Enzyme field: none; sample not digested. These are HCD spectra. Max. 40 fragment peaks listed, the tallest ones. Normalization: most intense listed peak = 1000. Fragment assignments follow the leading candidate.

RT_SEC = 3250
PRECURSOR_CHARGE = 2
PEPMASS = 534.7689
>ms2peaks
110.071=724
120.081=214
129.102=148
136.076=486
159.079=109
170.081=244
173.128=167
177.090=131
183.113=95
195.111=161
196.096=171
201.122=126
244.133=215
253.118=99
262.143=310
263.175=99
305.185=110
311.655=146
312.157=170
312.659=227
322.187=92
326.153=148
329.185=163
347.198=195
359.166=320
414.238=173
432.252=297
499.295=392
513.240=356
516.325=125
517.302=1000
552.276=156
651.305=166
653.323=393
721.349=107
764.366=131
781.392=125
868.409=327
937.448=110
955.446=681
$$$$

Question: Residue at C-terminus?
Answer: F = phenylalanine.

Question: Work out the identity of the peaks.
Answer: [(322.187, "y2 +RF"), (552.276, "y4 +TE"), (653.323, "y5 +T"), (868.409, "y7 +SQ"), (955.446, "y8 +S"), (201.122, "b2 +IS"), (183.113, "b2-H2O"), (173.128, "a2"), (120.081, "imm F")]

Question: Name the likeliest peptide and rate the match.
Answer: ISSQTTERF, very high, 99%

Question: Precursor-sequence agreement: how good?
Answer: With a calculated m/z of 534.7696, the error comes to -1.4 ppm.

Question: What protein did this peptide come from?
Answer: Nesprin-1 (SYNE1, Q8NF91), residues 7440 to 7448.

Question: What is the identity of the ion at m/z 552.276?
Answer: m/z 552.276 = y4; the last 4 residues (TERF), charge 1+.